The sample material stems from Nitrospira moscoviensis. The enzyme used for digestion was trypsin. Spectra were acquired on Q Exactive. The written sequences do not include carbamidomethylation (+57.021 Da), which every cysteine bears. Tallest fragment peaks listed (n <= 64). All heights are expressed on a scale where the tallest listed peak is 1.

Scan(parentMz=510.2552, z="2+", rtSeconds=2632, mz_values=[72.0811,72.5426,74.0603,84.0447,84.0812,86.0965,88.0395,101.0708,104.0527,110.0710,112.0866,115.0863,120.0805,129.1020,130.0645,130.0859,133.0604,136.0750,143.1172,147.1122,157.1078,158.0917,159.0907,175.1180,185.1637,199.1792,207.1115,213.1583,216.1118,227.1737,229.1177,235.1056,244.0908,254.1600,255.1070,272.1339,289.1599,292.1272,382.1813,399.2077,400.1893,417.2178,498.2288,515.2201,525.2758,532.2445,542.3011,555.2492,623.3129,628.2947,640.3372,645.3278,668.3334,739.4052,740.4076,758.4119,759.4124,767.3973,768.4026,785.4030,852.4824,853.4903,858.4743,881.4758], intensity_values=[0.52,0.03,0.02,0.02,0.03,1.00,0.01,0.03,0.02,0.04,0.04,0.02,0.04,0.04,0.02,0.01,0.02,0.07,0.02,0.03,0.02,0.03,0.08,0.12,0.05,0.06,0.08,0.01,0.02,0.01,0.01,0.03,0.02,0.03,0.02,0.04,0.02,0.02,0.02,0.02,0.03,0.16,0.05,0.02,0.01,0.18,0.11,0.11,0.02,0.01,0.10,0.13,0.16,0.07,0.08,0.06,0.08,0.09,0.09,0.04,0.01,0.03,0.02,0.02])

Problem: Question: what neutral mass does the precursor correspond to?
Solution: It is 1018.496 Da, since (m/z − 1.00728) × 2 gives that value.

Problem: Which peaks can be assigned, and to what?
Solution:
- y1 +R, 175.1180
- y5, 542.3011
- y7 +GW, 785.4030
- b2 +AY, 235.1056
- b3 +G, 292.1272
- y1-H2O, 157.1078
- y1-NH3, 158.0917
- y5-NH3, 525.2758
- a2, 207.1115
- imm. V, 72.0811
- imm. R-NH3, 112.0866
- imm. Y, 136.0750
- imm. W, 159.0907

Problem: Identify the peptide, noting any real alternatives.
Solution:
#1 AYGWPGNVR: fairly confident
Likely also present: RPEDGIVLIDQNR, charge 3, m/z 508.94; its peaks: b2 254.1600, y2 289.1599, y3 417.2178, b4 498.2288, y4 532.2445, b5 555.2492, y5 645.3278, b6 668.3334, y6 758.4119, b7 767.3973